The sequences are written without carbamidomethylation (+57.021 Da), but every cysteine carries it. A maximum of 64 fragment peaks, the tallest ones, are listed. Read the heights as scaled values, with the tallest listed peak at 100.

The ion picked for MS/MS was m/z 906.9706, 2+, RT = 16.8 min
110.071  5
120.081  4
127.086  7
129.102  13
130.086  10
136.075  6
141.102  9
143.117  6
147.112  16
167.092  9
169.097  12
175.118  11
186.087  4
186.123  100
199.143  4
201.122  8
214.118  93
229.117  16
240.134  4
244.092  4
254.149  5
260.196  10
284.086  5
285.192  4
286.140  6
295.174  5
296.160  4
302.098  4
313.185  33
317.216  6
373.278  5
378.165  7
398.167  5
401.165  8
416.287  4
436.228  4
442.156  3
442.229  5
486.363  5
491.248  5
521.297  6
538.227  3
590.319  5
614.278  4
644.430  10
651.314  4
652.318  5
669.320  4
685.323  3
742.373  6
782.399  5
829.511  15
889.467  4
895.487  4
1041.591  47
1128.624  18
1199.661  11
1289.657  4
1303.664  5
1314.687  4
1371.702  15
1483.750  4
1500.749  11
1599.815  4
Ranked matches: {"NVVEGDASPDGQGTLLIK": 0.99}
Theoretical neutral mass: 1811.9265 Da; Error: +0.1 ppm; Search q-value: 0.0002; Order not shown by the fragments: N1-V2, P9-D10, G11-Q12, G13-T14
Ion assignments: 186.123 [a2+]; 214.118 [b2+]; 1041.591 [y10+]; 313.185 [b3+]; 1128.624 [y11+]; 229.117 [int. VE]; 147.112 [y1+]; 829.511 [y8+]; 1371.702 [y14+]; 129.102 [y1-H2O+]; 1500.749 [y15+]; 1199.661 [y12+]; 644.430 [y6+]; 260.196 [y2+]; 130.086 [y1-NH3+]; 401.165 [int. VEGD]; 201.122 [int. VE-CO]; 521.297 [y10++]; 742.373 [y15-NH3++]; 286.140 [int. VEG]; 398.167 [int. PDGQ]; 284.086 [int. EGD-H2O]; 442.229 [b4+]; 373.278 [y3+]; 486.363 [y4+]; 295.174 [b3-H2O+]; 199.143 [int. VV]; 1599.815 [y16+]; 244.092 [int. GDA]; 296.160 [b3-NH3+]; 302.098 [int. EGD]; 1314.687 [y13+]; 285.192 [a3+]; 614.278 [b6+]; 186.087 [int. GQ]

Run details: The digesting enzyme was trypsin. Precursors were fragmented using HCD; instrument: Q Exactive HF.